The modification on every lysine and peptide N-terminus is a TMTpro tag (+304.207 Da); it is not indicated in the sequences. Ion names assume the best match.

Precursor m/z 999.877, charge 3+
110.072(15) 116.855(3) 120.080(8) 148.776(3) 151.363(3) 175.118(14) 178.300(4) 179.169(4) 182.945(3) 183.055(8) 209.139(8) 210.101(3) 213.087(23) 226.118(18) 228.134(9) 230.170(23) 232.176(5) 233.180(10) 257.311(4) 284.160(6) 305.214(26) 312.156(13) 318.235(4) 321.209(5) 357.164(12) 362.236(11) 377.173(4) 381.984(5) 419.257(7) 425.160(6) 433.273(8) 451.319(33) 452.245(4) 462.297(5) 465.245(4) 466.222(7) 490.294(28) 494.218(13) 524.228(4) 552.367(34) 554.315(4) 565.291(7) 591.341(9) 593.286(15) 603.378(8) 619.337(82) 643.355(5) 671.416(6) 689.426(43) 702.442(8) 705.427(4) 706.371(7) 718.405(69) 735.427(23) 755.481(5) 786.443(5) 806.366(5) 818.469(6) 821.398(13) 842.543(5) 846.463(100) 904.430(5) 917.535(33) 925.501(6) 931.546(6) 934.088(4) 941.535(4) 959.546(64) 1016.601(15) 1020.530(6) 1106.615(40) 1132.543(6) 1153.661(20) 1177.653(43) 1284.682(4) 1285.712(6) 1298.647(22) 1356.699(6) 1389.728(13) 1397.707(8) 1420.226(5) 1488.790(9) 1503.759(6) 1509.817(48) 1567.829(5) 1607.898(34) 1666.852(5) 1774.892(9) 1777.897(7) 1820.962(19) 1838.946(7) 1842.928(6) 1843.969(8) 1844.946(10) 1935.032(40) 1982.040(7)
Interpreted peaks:
mz,ion
451.319,y1
552.367,y2
689.426,y3
917.535,y5
1016.601,y6
1153.661,y7
1509.817,y10
1820.962,y13
362.236,b1
419.257,b2
490.294,b3
619.337,b4
718.405,b5
846.463,b6
959.546,b7
1106.615,b8
1177.653,b9
1389.728,b11
1488.790,b12
1844.946,b15
671.416,y3-H2O
786.443,y4-H2O
941.535,b7-H2O
1567.829,b13-H2O
462.297,a3
591.341,a4
818.469,a6
931.546,a7
213.087,internal PD
226.118,internal PQ
228.134,internal VQ
312.156,internal PDV
465.245,internal HVID
494.218,internal PQMH
593.286,internal PQMHV
706.371,internal PQMHVI
110.072,imm(H)
120.080,imm(F)
305.214,intact tag
Likeliest peptide: GGAEVQIFAPDVPQMHVIDHTK (0.99)
Molecular formula: C122[13C]14H215N31[15N]4O38S
Calculated mass: 2996.6039 Da
Explained intensity: 67%
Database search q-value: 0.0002

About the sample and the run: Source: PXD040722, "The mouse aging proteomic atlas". The sample derives from Mus musculus. Recorded for this sample: strain: C57BL/6J; genotype: wild type; mixed in run: ages 6, 15, 24 and 30 months. Proteolytic enzyme: trypsin. Analysis was carried out on Orbitrap Fusion Lumos.